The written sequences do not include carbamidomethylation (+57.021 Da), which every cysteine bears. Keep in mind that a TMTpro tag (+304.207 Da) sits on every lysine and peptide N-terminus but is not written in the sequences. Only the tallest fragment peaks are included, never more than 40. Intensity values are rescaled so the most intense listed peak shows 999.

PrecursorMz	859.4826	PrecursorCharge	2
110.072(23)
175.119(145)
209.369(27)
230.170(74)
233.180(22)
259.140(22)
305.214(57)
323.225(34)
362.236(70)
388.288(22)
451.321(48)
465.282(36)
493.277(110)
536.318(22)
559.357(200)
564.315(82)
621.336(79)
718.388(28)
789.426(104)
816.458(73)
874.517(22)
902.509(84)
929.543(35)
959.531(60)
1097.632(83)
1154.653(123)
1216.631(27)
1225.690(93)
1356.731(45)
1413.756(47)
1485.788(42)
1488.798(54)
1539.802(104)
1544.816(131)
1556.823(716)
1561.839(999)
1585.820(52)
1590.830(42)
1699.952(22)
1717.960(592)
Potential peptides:
* GMAGPAIGAEGILTR - very strong
Monoisotopic mass: 1716.9517 Da
Cleavages seen: 11 of 14
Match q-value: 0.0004
Protein: Nebulin-related-anchoring protein (NRAP, Q86VF7)
Protein positions: 274-288
Species: Homo sapiens
Observed mass: 1716.951 Da
Residues the ladder does not order: A9-E10, I12-T14
Matched peaks: 175.119 -> y(1) | 259.140 -> y(2)-NH3 | 305.214 -> intact tag | 362.236 -> b(1) | 493.277 -> b(2) | 536.318 -> a(3) | 559.357 -> y(5) | 564.315 -> b(3) | 621.336 -> b(4) | 718.388 -> b(5) | 789.426 -> b(6) | 816.458 -> y(8) | 874.517 -> a(7) | 902.509 -> b(7) | 929.543 -> y(9) | 959.531 -> b(8) | 1097.632 -> y(11) | 1154.653 -> y(12) | 1216.631 -> b(11) | 1225.690 -> y(13) | 1356.731 -> y(14) | 1717.960 -> prec

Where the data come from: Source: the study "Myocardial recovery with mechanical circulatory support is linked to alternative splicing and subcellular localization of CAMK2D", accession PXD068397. The sample was prepared from Homo sapiens. Enzyme used for proteolysis: trypsin. The spectra were recorded on Q Exactive HF-X. Fragments with a clear isotope pattern were recalculated as singly charged ions.